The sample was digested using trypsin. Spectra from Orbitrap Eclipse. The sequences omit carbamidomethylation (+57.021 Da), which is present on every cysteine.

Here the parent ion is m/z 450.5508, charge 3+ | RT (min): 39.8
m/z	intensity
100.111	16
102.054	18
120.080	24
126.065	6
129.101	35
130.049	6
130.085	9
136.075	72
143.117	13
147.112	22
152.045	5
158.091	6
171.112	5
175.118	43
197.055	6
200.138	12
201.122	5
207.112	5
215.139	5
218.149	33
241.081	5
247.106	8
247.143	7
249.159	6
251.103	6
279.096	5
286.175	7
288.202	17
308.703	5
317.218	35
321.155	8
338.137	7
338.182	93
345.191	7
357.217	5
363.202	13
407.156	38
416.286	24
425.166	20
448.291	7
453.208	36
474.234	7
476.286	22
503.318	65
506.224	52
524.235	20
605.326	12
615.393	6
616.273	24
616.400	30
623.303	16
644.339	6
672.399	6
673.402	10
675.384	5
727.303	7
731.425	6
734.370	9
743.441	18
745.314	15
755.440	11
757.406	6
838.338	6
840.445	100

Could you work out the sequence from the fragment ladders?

Since the precursor at m/z 450.5508 has charge 3+, its neutral mass is 1348.631 Da.

Stepping through the y ions from the C-terminus, beginning from water plus a proton (19.018):
y1 175.118: +156.100 = R
y2 338.182: +163.064 = Y
y3 453.208: +115.026 = D
y4 616.273: +163.065 = Y
y5 745.314: +129.041 = E
The gap from the last y ion to the whole peptide (MH+) is 604.32, which corresponds to residues left unassigned

b ladder, starting at 1.007 for a proton, read from the N-terminus:
b2 200.138: +199.131 = a gap that fits A + K (order open)
b3 363.202: +163.064 = Y
b4 476.286: +113.084 = L/I
b5 605.326: +129.040 = E
b6 734.370: +129.044 = E

Together the steps give [199.131]YLEEYDYR, with each open stretch written as its mass. Any L could be I.

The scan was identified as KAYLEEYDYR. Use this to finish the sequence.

- KA: calculated 199.132, observed 199.131
Whole peptide: calculated 1348.630 Da, measured 1348.631.

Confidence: firm, 99%
Marked peaks: y2 (338.182), immonium Y (136.075), y1 (175.118), y3 (453.208), y4 (616.273), b4 (476.286), immonium E (102.054), y5 (745.314), b3 (363.202), b2 (200.138), b5 (605.326), b6 (734.370), y2-NH3 (321.155), b3-H2O (345.191), a4 (448.291), y5-H2O (727.303), y1-NH3 (158.091)